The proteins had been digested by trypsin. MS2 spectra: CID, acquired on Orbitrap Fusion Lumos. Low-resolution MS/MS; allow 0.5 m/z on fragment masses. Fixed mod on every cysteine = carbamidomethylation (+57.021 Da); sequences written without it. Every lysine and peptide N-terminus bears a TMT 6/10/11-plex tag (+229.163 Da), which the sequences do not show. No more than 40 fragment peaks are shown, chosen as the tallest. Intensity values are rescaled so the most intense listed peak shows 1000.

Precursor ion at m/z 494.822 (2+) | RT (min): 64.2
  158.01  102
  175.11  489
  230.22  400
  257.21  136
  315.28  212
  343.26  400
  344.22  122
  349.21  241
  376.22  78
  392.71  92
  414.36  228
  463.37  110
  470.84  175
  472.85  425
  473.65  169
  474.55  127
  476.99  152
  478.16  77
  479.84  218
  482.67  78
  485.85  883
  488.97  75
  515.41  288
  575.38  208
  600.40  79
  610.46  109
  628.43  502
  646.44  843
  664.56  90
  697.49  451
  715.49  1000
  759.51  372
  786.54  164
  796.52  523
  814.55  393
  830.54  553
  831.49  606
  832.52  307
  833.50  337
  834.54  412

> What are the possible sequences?
1. LATLSVR	almost certain, 99%

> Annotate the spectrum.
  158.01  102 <?>
  175.11  489 <y1>
  230.22  400 <?>
  257.21  136 <y2-NH3>
  315.28  212 <a1>
  343.26  400 <b1>
  344.22  122 <?>
  349.21  241 <?>
  376.22  78 <?>
  392.71  92 <?>
  414.36  228 <b2>
  463.37  110 <?>
  470.84  175 <?>
  472.85  425 <?>
  473.65  169 <?>
  474.55  127 <?>
  476.99  152 <?>
  478.16  77 <?>
  479.84  218 <?>
  482.67  78 <?>
  485.85  883 <precursor-H2O(2+)>
  488.97  75 <?>
  515.41  288 <b3>
  575.38  208 <y5>
  600.40  79 <a4>
  610.46  109 <b4-H2O>
  628.43  502 <b4>
  646.44  843 <y6>
  664.56  90 <?>
  697.49  451 <b5-H2O>
  715.49  1000 <b5>
  759.51  372 <?>
  786.54  164 <a6>
  796.52  523 <b6-H2O>
  814.55  393 <b6>
  830.54  553 <?>
  831.49  606 <?>
  832.52  307 <?>
  833.50  337 <?>
  834.54  412 <?>

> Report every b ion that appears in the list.
b1, b2, b3, b4, b5 and b6.

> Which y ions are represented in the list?
y1, y5 and y6.